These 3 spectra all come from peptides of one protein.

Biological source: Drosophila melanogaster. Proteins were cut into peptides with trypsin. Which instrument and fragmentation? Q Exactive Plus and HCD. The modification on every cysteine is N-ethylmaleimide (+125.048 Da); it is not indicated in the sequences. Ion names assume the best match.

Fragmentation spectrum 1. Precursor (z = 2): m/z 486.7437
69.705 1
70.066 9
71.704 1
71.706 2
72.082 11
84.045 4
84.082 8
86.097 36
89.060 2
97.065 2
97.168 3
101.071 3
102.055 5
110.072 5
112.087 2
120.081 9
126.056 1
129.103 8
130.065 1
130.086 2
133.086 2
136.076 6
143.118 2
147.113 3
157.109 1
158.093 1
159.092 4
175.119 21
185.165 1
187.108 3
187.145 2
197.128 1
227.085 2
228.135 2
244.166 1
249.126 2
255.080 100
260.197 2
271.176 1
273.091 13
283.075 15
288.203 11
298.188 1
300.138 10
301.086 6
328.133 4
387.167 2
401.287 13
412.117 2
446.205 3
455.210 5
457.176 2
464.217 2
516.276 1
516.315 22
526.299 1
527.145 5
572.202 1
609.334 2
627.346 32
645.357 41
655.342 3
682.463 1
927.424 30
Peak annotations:
V immonium: 72.082
E-H2O immonium: 84.045
L/I immonium: 86.097
E immonium: 102.055
R-NH3 immonium: 112.087
y1-H2O+: 157.109
y1-NH3+: 158.093
y1+: 175.119
y2-NH3+: 271.176
y2+: 288.203
a2+: 300.138
b2+: 328.133
y3+: 401.287
b3+: 457.176
y4+: 516.315
b4+: 572.202
y5-H2O+: 627.346
y5+: 645.357
Plausible peptides:
- CVEDLLR: 99%

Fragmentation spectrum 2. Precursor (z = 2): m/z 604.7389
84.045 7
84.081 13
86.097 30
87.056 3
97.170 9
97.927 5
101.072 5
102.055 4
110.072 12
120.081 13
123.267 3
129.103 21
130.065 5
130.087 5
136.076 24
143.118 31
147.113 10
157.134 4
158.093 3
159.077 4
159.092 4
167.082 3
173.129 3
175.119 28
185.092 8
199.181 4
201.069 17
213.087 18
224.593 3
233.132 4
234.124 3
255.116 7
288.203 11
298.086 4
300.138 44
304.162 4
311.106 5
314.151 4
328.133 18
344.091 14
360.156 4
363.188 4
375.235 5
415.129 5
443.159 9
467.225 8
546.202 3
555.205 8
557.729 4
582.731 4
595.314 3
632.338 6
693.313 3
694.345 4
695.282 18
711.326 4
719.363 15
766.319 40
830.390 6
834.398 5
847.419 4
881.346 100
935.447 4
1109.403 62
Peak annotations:
E-H2O immonium: 84.045
E immonium: 102.055
Y immonium: 136.076
y1-NH3+: 158.093
y1+: 175.119
a2+: 300.138
y2+: 304.162
b2+: 328.133
internal CD: 344.091
internal CDA: 415.129
b3+: 443.159
y3+: 467.225
y7-H2O++: 546.202
y7++: 555.205
y4+: 695.282
y5+: 766.319
y6+: 881.346
y7+: 1109.403
Plausible peptides:
- VCDACYER: 99%

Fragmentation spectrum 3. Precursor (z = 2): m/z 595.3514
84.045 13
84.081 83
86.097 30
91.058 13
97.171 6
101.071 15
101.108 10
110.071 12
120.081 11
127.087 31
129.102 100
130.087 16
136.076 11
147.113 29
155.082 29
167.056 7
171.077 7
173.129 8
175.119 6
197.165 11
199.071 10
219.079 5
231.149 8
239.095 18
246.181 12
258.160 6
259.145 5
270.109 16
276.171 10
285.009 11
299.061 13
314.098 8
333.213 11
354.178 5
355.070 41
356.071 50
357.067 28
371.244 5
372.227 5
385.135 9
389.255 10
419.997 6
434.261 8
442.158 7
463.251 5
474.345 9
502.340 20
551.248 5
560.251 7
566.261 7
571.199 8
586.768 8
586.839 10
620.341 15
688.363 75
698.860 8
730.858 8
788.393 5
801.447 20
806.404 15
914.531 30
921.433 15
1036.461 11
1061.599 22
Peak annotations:
Q-NH3 immonium: 84.045
K-NH3 immonium: 84.081
L/I immonium: 86.097
Q immonium: 101.071
a1+: 101.108
F immonium: 120.081
y1-H2O+: 129.102
y1-NH3+: 130.087
y1+: 147.113
b2-H2O+: 258.160
b2-NH3+: 259.145
b2+: 276.171
internal PQQ: 354.178
b3-H2O+: 371.244
b3-NH3+: 372.227
b3+: 389.255
y4+: 463.251
a4+: 474.345
b4+: 502.340
parent-NH3++: 586.839
y6+: 688.363
y7+: 801.447
y8+: 914.531
y9+: 1061.599
Plausible peptides:
- KFLLPQQSTK: 99%

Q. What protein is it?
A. Pleckstrin homology domain-containing family F member 1 homolog (rush, O76902).

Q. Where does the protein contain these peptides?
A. CVEDLLR (129-135), KFLLPQQSTK (190-199), VCDACYER (203-210).

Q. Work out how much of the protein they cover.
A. Sequence coverage: 25/316 residues, 8%.